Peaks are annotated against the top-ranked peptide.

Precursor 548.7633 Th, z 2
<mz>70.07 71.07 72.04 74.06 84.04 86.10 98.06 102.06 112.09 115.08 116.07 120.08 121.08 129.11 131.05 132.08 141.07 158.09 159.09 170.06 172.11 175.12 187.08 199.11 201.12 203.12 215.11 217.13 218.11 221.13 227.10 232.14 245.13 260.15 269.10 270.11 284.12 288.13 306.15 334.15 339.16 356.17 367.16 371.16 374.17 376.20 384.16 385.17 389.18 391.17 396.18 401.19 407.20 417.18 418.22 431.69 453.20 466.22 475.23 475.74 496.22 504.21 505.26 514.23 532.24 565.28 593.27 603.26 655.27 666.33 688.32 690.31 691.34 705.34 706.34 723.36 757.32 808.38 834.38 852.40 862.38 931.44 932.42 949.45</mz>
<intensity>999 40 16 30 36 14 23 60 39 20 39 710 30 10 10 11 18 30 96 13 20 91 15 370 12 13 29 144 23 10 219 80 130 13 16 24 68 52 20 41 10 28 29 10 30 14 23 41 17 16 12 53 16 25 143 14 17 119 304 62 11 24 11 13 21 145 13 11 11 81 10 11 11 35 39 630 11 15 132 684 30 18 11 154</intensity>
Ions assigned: 175.12 [y1]; 232.14 [y2]; 418.22 [y3]; 565.28 [y4]; 666.33 [y5]; 723.36 [y6]; 852.40 [y7]; 949.45 [y8]; 475.23 [y8++]; 245.13 [b2]; 374.17 [b3]; 532.24 [b5]; 158.09 [y1-NH3]; 215.11 [y2-NH3]; 401.19 [y3-NH3]; 705.34 [y6-H2O]; 706.34 [y6-NH3]; 834.38 [y7-H2O]; 931.44 [y8-H2O]; 932.42 [y8-NH3]; 466.22 [y8-H2O++]; 356.17 [b3-H2O]; 514.23 [b5-H2O]; 217.13 [a2]; 199.11 [PE-CO internal]; 227.10 [PE internal]; 284.12 [PEG internal]; 334.15 [FW internal]; 385.17 [PEGT internal]; 391.17 [FWG internal]; 70.07 [P immonium]; 74.06 [T immonium]; 84.04 [E-H2O immonium]; 102.06 [E immonium]; 112.09 [R-NH3 immonium]; 120.08 [F immonium]; 159.09 [W immonium]; 71.07 [P immonium isotope]; 475.74 [y8++ isotope]
Sequence: FPEGTFWGR (0.99)
Elemental formula: C53H69N13O13 | Monoisotopic mass: 1095.5138 Da | Mass error: -1.6 ppm | Bonds covered: 8 of 8 | Species: Apis mellifera | Precursor neutral mass: 1095.512 Da | Cleavage: one end was not made by the enzyme | Order taken from the database: none

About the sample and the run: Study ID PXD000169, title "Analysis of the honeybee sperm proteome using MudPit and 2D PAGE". The analysed material came from Apis mellifera. Sample conditions: material: sperm; time: adult male, 2-3 weeks after emergence; method: MudPIT, strong cation exchange then C18, Agilent QTOF. Digestion: trypsin.